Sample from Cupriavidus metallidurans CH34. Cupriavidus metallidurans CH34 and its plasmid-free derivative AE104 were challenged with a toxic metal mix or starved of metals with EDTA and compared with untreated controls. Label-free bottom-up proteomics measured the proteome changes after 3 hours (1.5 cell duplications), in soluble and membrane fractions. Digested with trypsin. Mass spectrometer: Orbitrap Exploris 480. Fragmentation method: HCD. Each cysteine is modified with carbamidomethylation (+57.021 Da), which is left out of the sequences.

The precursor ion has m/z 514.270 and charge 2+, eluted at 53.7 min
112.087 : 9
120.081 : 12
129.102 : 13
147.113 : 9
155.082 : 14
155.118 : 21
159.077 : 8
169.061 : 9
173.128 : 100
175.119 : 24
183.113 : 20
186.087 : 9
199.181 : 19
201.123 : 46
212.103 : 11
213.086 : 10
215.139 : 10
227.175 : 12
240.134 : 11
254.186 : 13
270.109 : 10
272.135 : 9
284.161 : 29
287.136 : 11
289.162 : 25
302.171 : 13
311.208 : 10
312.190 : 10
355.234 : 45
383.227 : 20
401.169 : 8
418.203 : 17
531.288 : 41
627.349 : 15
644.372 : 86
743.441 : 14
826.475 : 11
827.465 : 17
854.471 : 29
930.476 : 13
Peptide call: PGVEAVGWGR
Estimated probability: 0.45
Close rivals: PGDVLEIER (confidence 0.10)
Measured neutral mass: 1026.525 Da
Annotation for the leading candidate:
112.087 : 9 imm R-NH3
120.081 : 12 unassigned
129.102 : 13 unassigned
147.113 : 9 unassigned
155.082 : 14 b2
155.118 : 21 unassigned
159.077 : 8 unassigned
169.061 : 9 unassigned
173.128 : 100 unassigned
175.119 : 24 y1
183.113 : 20 unassigned
186.087 : 9 unassigned
199.181 : 19 unassigned
201.123 : 46 unassigned
212.103 : 11 unassigned
213.086 : 10 unassigned
215.139 : 10 unassigned
227.175 : 12 unassigned
240.134 : 11 unassigned
254.186 : 13 unassigned
270.109 : 10 unassigned
272.135 : 9 unassigned
284.161 : 29 unassigned
287.136 : 11 unassigned
289.162 : 25 unassigned
302.171 : 13 unassigned
311.208 : 10 unassigned
312.190 : 10 unassigned
355.234 : 45 unassigned
383.227 : 20 unassigned
401.169 : 8 unassigned
418.203 : 17 unassigned
531.288 : 41 unassigned
627.349 : 15 unassigned
644.372 : 86 unassigned
743.441 : 14 unassigned
826.475 : 11 unassigned
827.465 : 17 unassigned
854.471 : 29 unassigned
930.476 : 13 y9